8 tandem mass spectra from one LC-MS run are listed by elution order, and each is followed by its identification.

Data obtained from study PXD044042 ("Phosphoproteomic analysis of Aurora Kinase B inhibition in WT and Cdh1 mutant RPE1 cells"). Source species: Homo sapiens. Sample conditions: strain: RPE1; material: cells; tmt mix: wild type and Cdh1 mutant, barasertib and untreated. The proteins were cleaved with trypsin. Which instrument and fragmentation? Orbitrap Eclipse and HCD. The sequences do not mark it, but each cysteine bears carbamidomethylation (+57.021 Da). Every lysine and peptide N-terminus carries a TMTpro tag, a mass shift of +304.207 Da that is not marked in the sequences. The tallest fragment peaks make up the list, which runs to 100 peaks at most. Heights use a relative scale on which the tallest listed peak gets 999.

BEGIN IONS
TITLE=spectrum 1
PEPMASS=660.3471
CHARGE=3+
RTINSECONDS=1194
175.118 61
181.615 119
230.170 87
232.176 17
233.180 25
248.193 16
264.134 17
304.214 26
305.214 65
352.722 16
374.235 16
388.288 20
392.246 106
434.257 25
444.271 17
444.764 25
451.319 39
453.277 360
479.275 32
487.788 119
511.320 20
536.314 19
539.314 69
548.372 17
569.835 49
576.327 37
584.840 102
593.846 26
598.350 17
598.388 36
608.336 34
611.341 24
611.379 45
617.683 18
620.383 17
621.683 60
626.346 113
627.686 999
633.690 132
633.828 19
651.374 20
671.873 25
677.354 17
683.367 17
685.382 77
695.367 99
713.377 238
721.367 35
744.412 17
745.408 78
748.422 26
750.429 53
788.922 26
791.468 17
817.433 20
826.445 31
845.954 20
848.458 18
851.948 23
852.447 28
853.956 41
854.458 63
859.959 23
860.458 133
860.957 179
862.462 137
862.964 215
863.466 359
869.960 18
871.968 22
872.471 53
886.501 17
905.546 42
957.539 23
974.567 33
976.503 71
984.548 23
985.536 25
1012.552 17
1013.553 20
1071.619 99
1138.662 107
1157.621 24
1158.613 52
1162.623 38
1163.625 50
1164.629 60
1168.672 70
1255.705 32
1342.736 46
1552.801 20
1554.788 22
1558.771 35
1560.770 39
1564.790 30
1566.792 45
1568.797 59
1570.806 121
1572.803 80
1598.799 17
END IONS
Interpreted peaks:
m/z 175.118: y1 +R
m/z 304.214: y2 2+ +K
m/z 905.546: y5 +PSN
m/z 453.277: y5 2+
m/z 633.828: y8 2+ +PPS[+79.9663]
m/z 392.246: b1 +S
m/z 539.314: b2 +F
m/z 626.346: b3 +S
m/z 713.377: b4 +S
m/z 352.722: y3-NH3 2+
m/z 791.468: y4-NH3
m/z 444.271: y5-H2O 2+
m/z 444.764: y5-NH3 2+
m/z 974.567: y6-H3PO4
m/z 487.788: y6-H3PO4 2+
m/z 1071.619: y7-H3PO4
m/z 536.314: y7-H3PO4 2+
m/z 1168.672: y8-H3PO4
m/z 584.840: y8-H3PO4 2+
m/z 1255.705: y9-H3PO4
m/z 1342.736: y10-H3PO4
m/z 671.873: y10-H3PO4 2+
m/z 745.408: y11-H3PO4 2+
m/z 608.336: b3-H2O
m/z 695.367: b4-H2O
m/z 976.503: b7-H3PO4
m/z 511.320: a2
m/z 598.350: a3
m/z 685.382: a4
m/z 627.686: precursor-H3PO4 3+
m/z 305.214: cleaved tag
Sequence: SFSSPPS[+79.9663]PSNKR
Estimated probability: 99%
Molecular formula: C71[13C]14H138N19[15N]4O28P | Cleavages seen: 7 of 11 | Taxon: Homo sapiens

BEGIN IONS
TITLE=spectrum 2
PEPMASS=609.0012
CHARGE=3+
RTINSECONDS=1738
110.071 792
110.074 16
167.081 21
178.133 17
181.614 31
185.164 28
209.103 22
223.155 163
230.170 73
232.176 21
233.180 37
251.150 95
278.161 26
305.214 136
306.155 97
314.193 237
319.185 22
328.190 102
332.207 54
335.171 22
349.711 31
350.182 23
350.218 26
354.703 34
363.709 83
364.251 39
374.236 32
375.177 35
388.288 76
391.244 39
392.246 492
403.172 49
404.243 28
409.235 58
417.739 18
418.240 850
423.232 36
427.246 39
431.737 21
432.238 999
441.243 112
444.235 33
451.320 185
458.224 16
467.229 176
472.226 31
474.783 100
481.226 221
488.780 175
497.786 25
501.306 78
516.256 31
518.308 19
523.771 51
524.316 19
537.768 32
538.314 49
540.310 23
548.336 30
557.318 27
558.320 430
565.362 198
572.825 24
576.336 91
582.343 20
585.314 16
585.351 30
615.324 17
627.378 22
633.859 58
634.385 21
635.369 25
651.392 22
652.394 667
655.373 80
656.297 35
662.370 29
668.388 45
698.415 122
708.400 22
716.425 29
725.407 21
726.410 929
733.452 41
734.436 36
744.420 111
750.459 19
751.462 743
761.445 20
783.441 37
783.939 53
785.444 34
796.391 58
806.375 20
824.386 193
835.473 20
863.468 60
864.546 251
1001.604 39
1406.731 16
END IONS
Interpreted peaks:
m/z 451.320: y1 +K
m/z 565.362: y2 +N
m/z 652.394: y3 +S
m/z 751.462: y4 +V
m/z 864.546: y5 +I
m/z 1001.604: y6 +H
m/z 501.306: y6 2+
m/z 585.351: y8 2+ +PA
m/z 392.246: b1 +S
m/z 656.297: b3 +PS[+79.9663]
m/z 824.386: b5 +PA
m/z 481.226: b6 2+ +H
m/z 537.768: b7 2+ +I
m/z 548.336: y2-NH3
m/z 634.385: y3-H2O
m/z 635.369: y3-NH3
m/z 733.452: y4-H2O
m/z 734.436: y4-NH3
m/z 668.388: y10-H3PO4 2+
m/z 558.320: b3-H3PO4
m/z 655.373: b4-H3PO4
m/z 726.410: b5-H3PO4
m/z 806.375: b5-H2O
m/z 863.468: b6-H3PO4
m/z 432.238: b6-H3PO4 2+
m/z 472.226: b6-H2O 2+
m/z 488.780: b7-H3PO4 2+
m/z 538.314: b8-H3PO4 2+
m/z 364.251: a1
m/z 796.391: a5
m/z 576.336: precursor-H3PO4 3+
m/z 209.103: internal AH
m/z 223.155: internal HI-CO
m/z 251.150: internal HI
m/z 306.155: internal PAH
m/z 350.218: internal HIV
m/z 518.308: internal PAHIV
m/z 110.071: imm H
m/z 305.214: cleaved tag
Sequence: SPS[+79.9663]PAHIVSNK
Estimated probability: 99%
Molecular formula: C65[13C]14H132N17[15N]4O25P | Cleavages seen: 8 of 10 | Taxon: Homo sapiens

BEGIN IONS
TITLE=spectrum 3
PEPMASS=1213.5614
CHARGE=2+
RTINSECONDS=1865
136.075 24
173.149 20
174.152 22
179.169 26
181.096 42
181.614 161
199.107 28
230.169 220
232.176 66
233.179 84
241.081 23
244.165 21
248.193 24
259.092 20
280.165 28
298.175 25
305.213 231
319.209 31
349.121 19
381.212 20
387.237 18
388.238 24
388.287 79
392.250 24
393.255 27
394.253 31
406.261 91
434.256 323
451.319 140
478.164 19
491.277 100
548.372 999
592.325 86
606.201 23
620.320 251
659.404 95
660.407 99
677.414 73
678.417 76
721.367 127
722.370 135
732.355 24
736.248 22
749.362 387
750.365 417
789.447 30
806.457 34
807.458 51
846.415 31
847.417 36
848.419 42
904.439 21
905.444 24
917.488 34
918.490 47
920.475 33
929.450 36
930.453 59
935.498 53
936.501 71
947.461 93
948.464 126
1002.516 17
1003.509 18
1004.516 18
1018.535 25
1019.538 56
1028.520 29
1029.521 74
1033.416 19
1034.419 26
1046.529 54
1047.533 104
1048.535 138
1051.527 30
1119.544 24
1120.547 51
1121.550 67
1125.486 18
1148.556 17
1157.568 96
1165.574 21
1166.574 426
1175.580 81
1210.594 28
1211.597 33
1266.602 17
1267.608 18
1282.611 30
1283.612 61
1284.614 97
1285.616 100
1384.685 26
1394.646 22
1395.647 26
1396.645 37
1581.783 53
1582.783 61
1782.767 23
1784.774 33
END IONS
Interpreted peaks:
m/z 451.319: y1 +K
m/z 548.372: y2 +P
m/z 677.414: y3 +E
m/z 806.457: y4 +E
m/z 935.498: y5 +E
m/z 434.256: b1 +E
m/z 491.277: b2 +G
m/z 620.320: b3 +E
m/z 749.362: b4 +E
m/z 846.415: b5 +P
m/z 947.461: b6 +T
m/z 1046.529: b7 +V
m/z 659.404: y3-H2O
m/z 917.488: y5-H2O
m/z 1119.544: y7-H3PO4
m/z 1282.611: y8-H3PO4
m/z 929.450: b6-H2O
m/z 1028.520: b7-H2O
m/z 406.261: a1
m/z 592.325: a3
m/z 721.367: a4
m/z 1018.535: a7
m/z 280.165: internal PTV-H2O
m/z 298.175: internal PTV
m/z 136.075: imm Y
m/z 305.213: cleaved tag
Sequence: EGEEPTVYS[+79.9663]DEEEPK
Estimated probability: 98%
Molecular formula: C89[13C]14H159N18[15N]4O42P | Cleavages seen: 12 of 14 | Taxon: Homo sapiens

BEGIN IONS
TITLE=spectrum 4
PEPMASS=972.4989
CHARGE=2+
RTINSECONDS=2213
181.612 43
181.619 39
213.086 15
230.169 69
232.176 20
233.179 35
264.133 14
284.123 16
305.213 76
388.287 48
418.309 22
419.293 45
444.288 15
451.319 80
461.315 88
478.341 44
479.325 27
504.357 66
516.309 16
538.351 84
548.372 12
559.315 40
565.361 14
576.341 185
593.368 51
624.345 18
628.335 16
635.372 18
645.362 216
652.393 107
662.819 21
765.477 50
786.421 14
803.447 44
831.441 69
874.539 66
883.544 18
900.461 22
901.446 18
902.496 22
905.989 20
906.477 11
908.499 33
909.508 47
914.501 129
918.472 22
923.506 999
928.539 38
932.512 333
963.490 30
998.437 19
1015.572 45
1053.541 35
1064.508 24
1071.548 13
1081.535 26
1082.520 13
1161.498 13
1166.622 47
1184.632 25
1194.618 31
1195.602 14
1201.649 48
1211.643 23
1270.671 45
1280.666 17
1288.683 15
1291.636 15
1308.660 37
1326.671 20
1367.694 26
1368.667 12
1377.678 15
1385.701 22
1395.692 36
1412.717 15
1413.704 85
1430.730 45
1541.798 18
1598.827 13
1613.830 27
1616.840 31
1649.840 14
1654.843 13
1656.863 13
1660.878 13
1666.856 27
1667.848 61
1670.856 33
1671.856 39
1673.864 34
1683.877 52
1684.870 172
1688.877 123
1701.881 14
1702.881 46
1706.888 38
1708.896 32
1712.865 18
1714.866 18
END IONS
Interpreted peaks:
m/z 451.319: y1 +K
m/z 538.351: y2 +S
m/z 652.393: y3 +N
m/z 765.477: y4 +I
m/z 928.539: y5 +Y
m/z 1015.572: y6 +S
m/z 1201.649: y7 +W
m/z 461.315: b1 +R
m/z 576.341: b2 +D
m/z 635.372: y3-NH3
m/z 1184.632: y7-NH3
m/z 1270.671: y8-H3PO4
m/z 1385.701: y9-H3PO4
m/z 559.315: b2-NH3
m/z 645.362: b3-H3PO4
m/z 831.441: b4-H3PO4
m/z 918.472: b5-H3PO4
m/z 998.437: b5-H2O
m/z 1081.535: b6-H3PO4
m/z 1161.498: b6-H2O
m/z 1194.618: b7-H3PO4
m/z 1308.660: b8-H3PO4
m/z 1395.692: b9-H3PO4
m/z 923.506: precursor-H3PO4 2+
m/z 963.490: precursor-H2O 2+
m/z 305.213: cleaved tag
Sequence: RDS[+79.9663]WSYINSK
Estimated probability: 99%
Molecular formula: C71[13C]14H133N18[15N]4O27P | Cleavages seen: 9 of 9 | Taxon: Homo sapiens

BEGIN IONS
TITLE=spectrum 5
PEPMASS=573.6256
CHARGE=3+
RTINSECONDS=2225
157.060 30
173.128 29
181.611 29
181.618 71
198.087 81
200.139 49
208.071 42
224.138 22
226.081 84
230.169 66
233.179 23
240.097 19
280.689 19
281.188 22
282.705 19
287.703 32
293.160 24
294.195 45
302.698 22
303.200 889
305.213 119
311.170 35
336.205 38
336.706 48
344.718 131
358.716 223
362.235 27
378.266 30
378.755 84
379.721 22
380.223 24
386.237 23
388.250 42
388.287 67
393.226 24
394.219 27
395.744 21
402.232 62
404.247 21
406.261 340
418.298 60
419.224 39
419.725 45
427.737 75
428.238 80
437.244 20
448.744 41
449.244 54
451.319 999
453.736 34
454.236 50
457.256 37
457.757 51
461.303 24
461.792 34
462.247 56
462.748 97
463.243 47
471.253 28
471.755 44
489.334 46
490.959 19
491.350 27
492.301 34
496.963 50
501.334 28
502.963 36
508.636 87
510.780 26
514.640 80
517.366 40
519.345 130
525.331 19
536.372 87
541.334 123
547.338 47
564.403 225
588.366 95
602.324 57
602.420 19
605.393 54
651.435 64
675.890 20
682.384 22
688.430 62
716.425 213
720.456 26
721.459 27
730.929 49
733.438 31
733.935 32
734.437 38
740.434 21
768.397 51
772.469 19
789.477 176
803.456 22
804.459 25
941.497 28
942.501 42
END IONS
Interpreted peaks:
m/z 451.319: y1 +K
m/z 564.403: y2 +L
m/z 282.705: y2 2+
m/z 651.435: y3 +S
m/z 406.261: b1 +T
m/z 519.345: b2 +I
m/z 720.456: y4-H3PO4
m/z 404.247: y5-H3PO4 2+
m/z 501.334: b2-H2O
m/z 588.366: b3-H3PO4
m/z 716.425: b4-H3PO4
m/z 803.456: b5-H3PO4
m/z 378.266: a1
m/z 491.350: a2
m/z 305.213: cleaved tag
Sequence: TIS[+79.9663]QSS[+79.9663]SLK
Estimated probability: 85%
Could also be: TISQS[+79.9663]S[+79.9663]SLK - 10%
Too few site-determining ions to place the modification firmly.
Molecular formula: C55[13C]14H123N13[15N]4O28P2 | Cleavages seen: 5 of 8 | Taxon: Homo sapiens

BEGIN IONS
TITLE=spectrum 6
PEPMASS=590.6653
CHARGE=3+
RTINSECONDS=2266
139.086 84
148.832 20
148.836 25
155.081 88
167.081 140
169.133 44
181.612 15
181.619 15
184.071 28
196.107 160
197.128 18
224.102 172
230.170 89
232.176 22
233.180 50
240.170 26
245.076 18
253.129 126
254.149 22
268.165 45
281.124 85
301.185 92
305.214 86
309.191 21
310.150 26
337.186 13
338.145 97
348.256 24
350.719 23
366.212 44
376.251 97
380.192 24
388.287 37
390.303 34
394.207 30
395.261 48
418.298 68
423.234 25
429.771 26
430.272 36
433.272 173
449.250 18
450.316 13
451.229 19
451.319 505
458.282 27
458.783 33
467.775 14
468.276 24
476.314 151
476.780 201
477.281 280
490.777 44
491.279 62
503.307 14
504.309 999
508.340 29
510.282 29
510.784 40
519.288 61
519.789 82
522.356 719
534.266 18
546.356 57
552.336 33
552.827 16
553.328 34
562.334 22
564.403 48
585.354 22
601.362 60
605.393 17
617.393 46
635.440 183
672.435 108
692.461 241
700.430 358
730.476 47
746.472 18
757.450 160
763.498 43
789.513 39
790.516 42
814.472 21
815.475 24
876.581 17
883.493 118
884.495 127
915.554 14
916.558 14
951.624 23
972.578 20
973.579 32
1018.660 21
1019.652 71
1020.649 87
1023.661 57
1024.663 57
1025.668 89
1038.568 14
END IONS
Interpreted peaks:
m/z 451.319: y1 +K
m/z 522.356: y2 +A
m/z 635.440: y3 +L
m/z 692.461: y4 +G
m/z 789.513: y5 +P
m/z 395.261: y5 2+
m/z 376.251: b1 +A
m/z 433.272: b2 +G
m/z 504.309: b3 +A
m/z 601.362: b4 +P
m/z 700.430: b5 +V
m/z 757.450: b6 +G
m/z 814.472: b7 +G
m/z 429.771: y6-H3PO4 2+
m/z 915.554: y7-H3PO4
m/z 458.282: y7-H3PO4 2+
m/z 972.578: y8-H3PO4
m/z 883.493: b8-H3PO4
m/z 348.256: a1
m/z 476.314: a3
m/z 672.435: a5
m/z 155.081: internal PG
m/z 169.133: internal PV-CO
m/z 197.128: internal PV
m/z 254.149: internal PVG
m/z 268.165: internal APV
m/z 305.214: cleaved tag
m/z 884.495: b8-H3PO4 iso1
m/z 916.558: y7-H3PO4 iso1
Sequence: AGAPVGGS[+79.9663]PGLAK
Estimated probability: 99%
Molecular formula: C63[13C]14H131N16[15N]4O24P | Cleavages seen: 12 of 12 | Taxon: Homo sapiens

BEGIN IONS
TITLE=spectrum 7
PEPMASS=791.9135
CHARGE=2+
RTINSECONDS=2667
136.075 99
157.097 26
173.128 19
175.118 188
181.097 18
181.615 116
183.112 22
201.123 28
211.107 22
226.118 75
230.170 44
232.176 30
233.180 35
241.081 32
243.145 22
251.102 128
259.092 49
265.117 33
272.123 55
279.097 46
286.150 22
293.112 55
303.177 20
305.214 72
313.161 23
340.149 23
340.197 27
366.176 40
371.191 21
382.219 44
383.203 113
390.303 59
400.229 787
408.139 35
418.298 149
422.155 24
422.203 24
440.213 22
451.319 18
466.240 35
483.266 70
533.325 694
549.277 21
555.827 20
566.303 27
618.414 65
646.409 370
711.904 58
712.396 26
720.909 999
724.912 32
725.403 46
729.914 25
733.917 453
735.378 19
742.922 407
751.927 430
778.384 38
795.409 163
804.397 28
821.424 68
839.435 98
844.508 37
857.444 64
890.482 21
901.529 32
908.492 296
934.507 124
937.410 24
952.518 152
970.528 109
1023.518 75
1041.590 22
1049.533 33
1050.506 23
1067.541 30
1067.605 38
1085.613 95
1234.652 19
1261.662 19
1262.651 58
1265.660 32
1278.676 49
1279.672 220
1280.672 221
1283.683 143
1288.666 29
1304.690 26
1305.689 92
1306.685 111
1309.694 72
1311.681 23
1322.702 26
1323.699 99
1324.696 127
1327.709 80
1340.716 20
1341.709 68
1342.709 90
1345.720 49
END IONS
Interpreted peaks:
m/z 175.118: y1 +R
m/z 303.177: y2 +Q
m/z 400.229: y3 +P
m/z 937.410: y8
m/z 418.298: b1 +L
m/z 533.325: b2 +D
m/z 646.409: b3 +I
m/z 844.508: b5 +PT
m/z 901.529: b6 +G
m/z 286.150: y2-NH3
m/z 382.219: y3-H2O
m/z 383.203: y3-NH3
m/z 483.266: y4-H3PO4
m/z 839.435: y8-H3PO4
m/z 952.518: y9-H3PO4
m/z 1067.541: y10-H3PO4
m/z 1085.613: b8-H3PO4
m/z 390.303: a1
m/z 618.414: a3
m/z 742.922: precursor-H3PO4 2+
m/z 305.214: cleaved tag
Sequence: LDIPTGTT[+79.9663]PQR
Estimated probability: 98%
Molecular formula: C59[13C]7H113N16[15N]2O24P | Cleavages seen: 8 of 10 | Taxon: Homo sapiens

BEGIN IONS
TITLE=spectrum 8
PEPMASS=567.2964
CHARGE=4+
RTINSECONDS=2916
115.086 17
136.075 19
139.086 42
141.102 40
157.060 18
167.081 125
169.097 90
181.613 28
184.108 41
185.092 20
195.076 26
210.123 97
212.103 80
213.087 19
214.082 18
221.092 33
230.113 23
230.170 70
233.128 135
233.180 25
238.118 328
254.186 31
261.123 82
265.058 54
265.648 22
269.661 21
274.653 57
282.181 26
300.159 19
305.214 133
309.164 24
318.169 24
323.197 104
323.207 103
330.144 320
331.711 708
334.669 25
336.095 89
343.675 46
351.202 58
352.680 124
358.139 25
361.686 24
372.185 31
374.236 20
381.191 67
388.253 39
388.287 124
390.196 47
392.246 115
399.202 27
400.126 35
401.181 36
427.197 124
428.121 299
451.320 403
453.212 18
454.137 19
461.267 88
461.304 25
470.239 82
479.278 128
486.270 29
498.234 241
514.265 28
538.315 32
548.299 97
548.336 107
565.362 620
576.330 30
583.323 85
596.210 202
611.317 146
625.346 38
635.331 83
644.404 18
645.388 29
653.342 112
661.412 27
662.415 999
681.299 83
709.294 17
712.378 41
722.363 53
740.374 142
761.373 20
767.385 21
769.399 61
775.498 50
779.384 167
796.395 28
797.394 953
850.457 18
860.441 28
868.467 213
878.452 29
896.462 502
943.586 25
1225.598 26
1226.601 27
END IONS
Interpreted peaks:
m/z 451.320: y1 +K
m/z 565.362: y2 +N
m/z 662.415: y3 +P
m/z 331.711: y3 2+
m/z 775.498: y4 +I
m/z 388.253: y4 2+
m/z 943.586: y6 +PA
m/z 392.246: b1 +S
m/z 479.278: b2 +S
m/z 653.342: b4 +SS
m/z 740.374: b5 +S
m/z 797.394: b6 +G
m/z 896.462: b7 +V
m/z 548.336: y2-NH3
m/z 644.404: y3-H2O
m/z 645.388: y3-NH3
m/z 323.197: y3-NH3 2+
m/z 461.267: b2-H2O
m/z 548.299: b3-H2O
m/z 635.331: b4-H2O
m/z 722.363: b5-H2O
m/z 779.384: b6-H2O
m/z 878.452: b7-H2O
m/z 1225.598: b10-H3PO4
m/z 538.315: a3
m/z 625.346: a4
m/z 712.378: a5
m/z 769.399: a6
m/z 868.467: a7
m/z 141.102: internal PA-CO
m/z 169.097: internal PA
m/z 184.108: internal PN-CO
m/z 212.103: internal PN
m/z 233.128: internal PY-CO
m/z 261.123: internal PY
m/z 265.058: internal S[+79.9663]P
m/z 282.181: internal PAI
m/z 336.095: internal S[+79.9663]PA
m/z 428.121: internal PYS[+79.9663]
m/z 596.210: internal PYS[+79.9663]PA
m/z 709.294: internal PYS[+79.9663]PAI
m/z 136.075: imm Y
m/z 305.214: cleaved tag
m/z 1226.601: b10-H3PO4 iso1
Sequence: SSSSSGVPYS[+79.9663]PAIPNK
Estimated probability: 95%
Molecular formula: C84[13C]14H159N20[15N]4O34P | Cleavages seen: 11 of 15 | Taxon: Homo sapiens